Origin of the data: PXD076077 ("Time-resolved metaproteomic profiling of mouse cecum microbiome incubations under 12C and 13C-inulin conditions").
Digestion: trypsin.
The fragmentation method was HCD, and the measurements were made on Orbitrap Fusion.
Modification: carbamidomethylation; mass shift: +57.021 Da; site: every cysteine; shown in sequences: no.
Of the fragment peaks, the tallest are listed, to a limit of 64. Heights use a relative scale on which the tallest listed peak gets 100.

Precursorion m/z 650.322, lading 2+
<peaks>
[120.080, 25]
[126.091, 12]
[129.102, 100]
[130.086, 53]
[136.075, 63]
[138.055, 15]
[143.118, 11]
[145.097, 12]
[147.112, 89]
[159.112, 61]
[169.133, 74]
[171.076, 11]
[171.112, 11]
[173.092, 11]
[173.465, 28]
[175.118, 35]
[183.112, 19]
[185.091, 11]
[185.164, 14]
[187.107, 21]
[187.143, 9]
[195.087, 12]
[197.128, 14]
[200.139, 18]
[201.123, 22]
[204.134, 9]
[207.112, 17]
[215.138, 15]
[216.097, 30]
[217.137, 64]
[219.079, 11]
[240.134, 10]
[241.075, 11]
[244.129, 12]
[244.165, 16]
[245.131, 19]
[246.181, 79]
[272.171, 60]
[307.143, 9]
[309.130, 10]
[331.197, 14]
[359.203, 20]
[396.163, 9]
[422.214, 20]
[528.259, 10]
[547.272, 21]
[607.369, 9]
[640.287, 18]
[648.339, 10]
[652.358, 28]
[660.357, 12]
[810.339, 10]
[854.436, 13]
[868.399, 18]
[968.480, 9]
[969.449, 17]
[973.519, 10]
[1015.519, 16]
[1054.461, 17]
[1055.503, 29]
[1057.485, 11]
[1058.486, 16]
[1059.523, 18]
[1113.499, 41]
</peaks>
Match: LMSNGHIADDVK (near certain, 99%)
Matched intensity: 38% | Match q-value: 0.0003 | Observed mass: 1298.629 Da
Peak annotations: 129.10 y1-H2O, 130.09 y1-NH3, 147.11 y1, 217.14 a2, 245.13 b2, 246.18 y2, 309.13 internal NGH, 396.16 internal SNGH, 422.21 internal NGHI, 528.26 y10^2+, 547.27 y5, 640.29 b6, 660.36 y6, 854.44 y8, 968.48 y9, 1054.46 b10, 1055.50 y10